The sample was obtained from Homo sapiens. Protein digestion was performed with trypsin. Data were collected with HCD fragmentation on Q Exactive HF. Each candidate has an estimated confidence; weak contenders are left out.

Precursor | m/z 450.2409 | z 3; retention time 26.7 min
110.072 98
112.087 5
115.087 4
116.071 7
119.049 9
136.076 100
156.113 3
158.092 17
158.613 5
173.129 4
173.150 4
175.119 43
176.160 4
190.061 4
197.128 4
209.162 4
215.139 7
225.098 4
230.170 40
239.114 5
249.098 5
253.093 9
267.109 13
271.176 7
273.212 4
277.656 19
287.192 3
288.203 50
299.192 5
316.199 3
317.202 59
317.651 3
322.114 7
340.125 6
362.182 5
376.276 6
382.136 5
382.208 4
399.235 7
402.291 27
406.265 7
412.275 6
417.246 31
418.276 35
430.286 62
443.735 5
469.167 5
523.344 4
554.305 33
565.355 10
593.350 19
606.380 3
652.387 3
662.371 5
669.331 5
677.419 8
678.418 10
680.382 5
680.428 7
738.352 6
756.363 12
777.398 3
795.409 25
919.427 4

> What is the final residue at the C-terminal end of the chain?
Arginine, i.e. R.

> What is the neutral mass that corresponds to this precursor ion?
Taking the proton mass 1.00728 off the m/z and then multiplying by 3 gives 1347.701 Da.

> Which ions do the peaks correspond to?
- 110.07: imm(H)
- 112.09: imm(R-NH3)
- 136.08: imm(Y)
- 158.09: y1-NH3
- 175.12: y1
- 225.10: int. DH-CO
- 230.17: tag ion
- 239.11: int. HE-CO
- 249.10: int. HE-H2O
- 253.09: int. DH
- 267.11: int. HE
- 271.18: y2-NH3
- 277.66: y4++
- 288.20: y2
- 317.20: b1
- 322.11: int. SDH-H2O
- 340.13: int. SDH
- 382.14: int. DHE
- 399.24: y3-H2O
- 402.29: a2
- 412.28: b2-H2O
- 417.25: y3
- 430.29: b2
- 469.17: int. SDHE
- 554.31: y4
- 565.36: a3
- 593.35: b3
- 652.39: a4
- 662.37: b4-H2O
- 669.33: y5
- 680.38: b4
- 738.35: y6-H2O
- 756.36: y6
- 777.40: b5-H2O
- 795.41: b5
- 919.43: y7

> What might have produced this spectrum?
[TMT6plex]-SLYSDHELR (confidence 0.99)

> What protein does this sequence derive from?
Large ribosomal subunit protein mL46 (MRPL46, Q9H2W6), residues 82 to 90.

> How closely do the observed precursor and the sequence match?
Using the theoretical m/z of 450.2401, one obtains an error of +1.7 ppm.

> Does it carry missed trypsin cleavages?
It has none.